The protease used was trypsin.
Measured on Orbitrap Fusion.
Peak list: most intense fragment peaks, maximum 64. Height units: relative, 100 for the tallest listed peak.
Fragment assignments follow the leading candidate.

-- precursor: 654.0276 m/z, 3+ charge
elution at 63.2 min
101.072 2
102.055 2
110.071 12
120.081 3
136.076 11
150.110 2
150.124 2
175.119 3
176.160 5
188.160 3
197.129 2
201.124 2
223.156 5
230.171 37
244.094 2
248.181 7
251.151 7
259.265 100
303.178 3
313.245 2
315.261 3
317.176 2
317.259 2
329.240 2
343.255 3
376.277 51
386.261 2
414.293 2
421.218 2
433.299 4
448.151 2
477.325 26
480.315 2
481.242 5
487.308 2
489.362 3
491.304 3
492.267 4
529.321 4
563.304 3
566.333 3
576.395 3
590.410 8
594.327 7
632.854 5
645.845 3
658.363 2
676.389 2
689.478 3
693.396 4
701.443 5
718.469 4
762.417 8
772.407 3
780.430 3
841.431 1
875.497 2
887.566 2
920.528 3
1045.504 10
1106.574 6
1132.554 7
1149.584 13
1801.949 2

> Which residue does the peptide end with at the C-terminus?
Lysine, K.

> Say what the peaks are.
- 376.277: y1
- 230.171: cleaved tag
- 477.325: y2
- 110.071: Imm-H
- 762.417: b7-H2O
- 590.410: y3
- 594.327: b5
- 251.151: b2
- 481.242: b4
- 223.156: a2
- 701.443: y4-NH3
- 693.396: b6
- 718.469: y4
- 920.528: y6
- 780.430: b7
- 566.333: a5
- 101.072: Imm-Q
- 102.055: Imm-E
- 875.497: b8-H2O

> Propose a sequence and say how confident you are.
HLTEIVSLM(ox)SDQLTK(tmt) (0.99)